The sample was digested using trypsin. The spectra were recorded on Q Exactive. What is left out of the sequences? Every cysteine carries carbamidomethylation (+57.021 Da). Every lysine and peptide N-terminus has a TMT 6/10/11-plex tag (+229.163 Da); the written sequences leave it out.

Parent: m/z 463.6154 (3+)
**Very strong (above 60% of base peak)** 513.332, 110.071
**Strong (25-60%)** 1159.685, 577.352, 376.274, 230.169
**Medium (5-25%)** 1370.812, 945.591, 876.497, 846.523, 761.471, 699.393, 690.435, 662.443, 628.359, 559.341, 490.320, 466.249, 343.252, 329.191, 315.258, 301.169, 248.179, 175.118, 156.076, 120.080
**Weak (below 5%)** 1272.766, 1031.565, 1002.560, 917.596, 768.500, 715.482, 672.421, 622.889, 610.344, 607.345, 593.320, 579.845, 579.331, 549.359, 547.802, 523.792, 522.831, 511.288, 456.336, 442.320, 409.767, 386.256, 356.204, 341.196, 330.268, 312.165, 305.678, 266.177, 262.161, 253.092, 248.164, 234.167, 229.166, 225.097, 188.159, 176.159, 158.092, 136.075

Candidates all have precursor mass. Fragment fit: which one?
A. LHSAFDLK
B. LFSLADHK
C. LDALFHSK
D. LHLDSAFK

Option B.

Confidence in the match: 0.99
Ion assignments: 110.071 immonium H, 120.080 immonium F, 225.097 int DH-CO, 230.169 whole tag, 253.092 int DH, 305.678 y3-H2O²⁺, 315.258 a1, 341.196 y4-H2O²⁺, 343.252 b1, 376.274 y1, 490.320 b2, 513.332 y2, 523.792 y7²⁺, 549.359 a3, 559.341 b3-H2O, 577.352 b3, 610.344 y3-H2O, 628.359 y3, 662.443 a4, 672.421 b4-H2O, 690.435 b4, 699.393 y4, 761.471 b5, 876.497 b6